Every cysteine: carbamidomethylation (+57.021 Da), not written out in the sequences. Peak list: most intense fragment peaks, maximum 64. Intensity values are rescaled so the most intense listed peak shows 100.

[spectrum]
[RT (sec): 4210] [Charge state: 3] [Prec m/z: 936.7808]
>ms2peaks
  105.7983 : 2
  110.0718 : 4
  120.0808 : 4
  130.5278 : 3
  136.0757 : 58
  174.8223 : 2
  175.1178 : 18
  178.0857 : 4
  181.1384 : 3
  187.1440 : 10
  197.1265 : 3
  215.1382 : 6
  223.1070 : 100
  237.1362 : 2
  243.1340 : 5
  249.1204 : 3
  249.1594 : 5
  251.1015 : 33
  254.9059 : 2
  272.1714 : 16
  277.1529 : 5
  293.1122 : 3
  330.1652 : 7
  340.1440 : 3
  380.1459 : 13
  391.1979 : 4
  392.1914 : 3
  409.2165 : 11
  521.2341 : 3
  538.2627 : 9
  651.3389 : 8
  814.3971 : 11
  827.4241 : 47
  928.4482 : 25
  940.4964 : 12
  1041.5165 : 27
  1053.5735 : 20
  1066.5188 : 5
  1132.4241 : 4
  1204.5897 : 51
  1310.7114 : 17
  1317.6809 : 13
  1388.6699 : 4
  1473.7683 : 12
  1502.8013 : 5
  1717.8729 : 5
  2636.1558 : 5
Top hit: SYELDAYNHVNNAIYLNYLEYAR [high]
PTMs: none | Formula: C128H182N32O40 | Calculated monoisotopic mass: 2807.3191 Da | Intensity explained: 68% | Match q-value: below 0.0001 | Protein match: YbgC/YbaW family acyl-CoA thioester hydrolase (HMPREF9195_00701, A0AA87NTX7) | Position in protein: 11-33 | Neutral mass: 2807.321 Da
Ion assignments:
175.1178	y1
409.2165	y3
538.2627	y4
651.3389	y5
814.3971	y6
928.4482	y7
1041.5165	y8
1204.5897	y9
1317.6809	y10
251.1015	b2
380.1459	b3
392.1914	y3-NH3
521.2341	y4-NH3
223.1070	a2
215.1382	int EL-CO
243.1340	int EL
249.1594	int IY-CO
277.1529	int IY
293.1122	int YE
391.1979	int YLN
110.0718	Imm-H
136.0757	Imm-Y

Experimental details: Proteins were subjected to digestion with trypsin. Measurements were performed with Q Exactive as the instrument.